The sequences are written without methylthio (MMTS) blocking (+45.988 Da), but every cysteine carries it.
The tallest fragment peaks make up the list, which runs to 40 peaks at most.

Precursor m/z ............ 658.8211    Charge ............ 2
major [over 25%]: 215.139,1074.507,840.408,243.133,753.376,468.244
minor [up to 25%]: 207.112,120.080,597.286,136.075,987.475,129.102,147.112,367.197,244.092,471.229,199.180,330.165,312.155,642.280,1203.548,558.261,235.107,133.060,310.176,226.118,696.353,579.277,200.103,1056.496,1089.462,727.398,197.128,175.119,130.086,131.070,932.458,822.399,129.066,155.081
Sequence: LESFSGVETGYK (confidence 99%)
PTMs: none
Calculated mass: 1315.6296 Da
Mass error: -1.5 ppm
Matched intensity: 81%
Backbone bonds with an ion: 11 of 11
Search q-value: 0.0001
Protein match: CRAL-TRIO domain-containing protein (AXG93_2423s1250, A0A176VRQ3)
Protein positions: 48-59
Organism: Marchantia polymorpha
Observed mass: 1315.628 Da
Ion assignments: 120.080 imm. F, 129.102 y1-H2O+, 130.086 y1-NH3+, 136.075 imm. Y, 147.112 y1+, 207.112 int SF-CO, 215.139 a2+, 235.107 int SF, 243.133 b2+, 310.176 y2+, 312.155 b3-H2O+, 330.165 b3+, 367.197 y3+, 468.244 y4+, 579.277 y5-H2O+, 597.286 y5+, 696.353 y6+, 753.376 y7+, 822.399 y8-H2O+, 840.408 y8+, 987.475 y9+, 1056.496 y10-H2O+, 1074.507 y10+, 1203.548 y11+

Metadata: Species: Marchantia polymorpha. Proteins were subjected to digestion with trypsin. The measurements used Orbitrap Exploris 480 as the mass spectrometer and HCD for fragmentation.